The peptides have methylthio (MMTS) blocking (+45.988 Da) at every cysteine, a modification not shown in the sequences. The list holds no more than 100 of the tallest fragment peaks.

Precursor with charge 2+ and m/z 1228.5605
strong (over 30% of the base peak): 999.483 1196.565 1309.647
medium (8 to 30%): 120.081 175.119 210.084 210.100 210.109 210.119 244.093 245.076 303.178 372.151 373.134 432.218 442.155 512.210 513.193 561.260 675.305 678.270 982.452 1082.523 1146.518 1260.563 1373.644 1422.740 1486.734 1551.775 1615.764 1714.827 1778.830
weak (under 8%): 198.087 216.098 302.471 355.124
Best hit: DQ(deam)QSAFYEILNM(ox)PNLNEEQR (45%); else DQQ(deam)SAFYEILNM(ox)PNLNEEQR (40%); else DQQSAFYEILNM(ox)PNLNEEQR as its M+1 isotope (15%)
Protein's organism: Staphylococcus aureus | Measured neutral mass: 2455.106 Da
Peak identities, taking the likeliest candidate: 999.483 y8; 1196.565 y10-CH4SO; 1309.647 y11-CH4SO; 1260.563 y10; 1373.644 y11; 1551.775 y13-CH4SO; 1146.518 y9; 675.305 y5; 1082.523 y9-CH4SO; 1422.740 y12-CH4SO; 303.178 y2; 1486.734 y12; 1714.827 y14-CH4SO; 513.193 b5-H2O; 432.218 y3; 1778.830 y14; 561.260 y4; 120.081 imm F; 245.076 b2; 244.093 internal NE; 1615.764 y13; 982.452 y8-NH3; 442.155 b4-H2O; 678.270 b6; 373.134 b3; 175.119 y1; 198.087 internal QS-H2O; 355.124 b3-H2O; 216.098 internal QS

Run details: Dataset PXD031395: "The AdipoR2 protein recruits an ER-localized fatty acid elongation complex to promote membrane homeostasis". The study's record names Caenorhabditis elegans and Homo sapiens. Recorded for this sample: material: whole worms; extract: anti-HA immunoprecipitate; method: Q Exactive HF, HCD. Protein cleavage by trypsin. The experiment used HCD for fragmentation.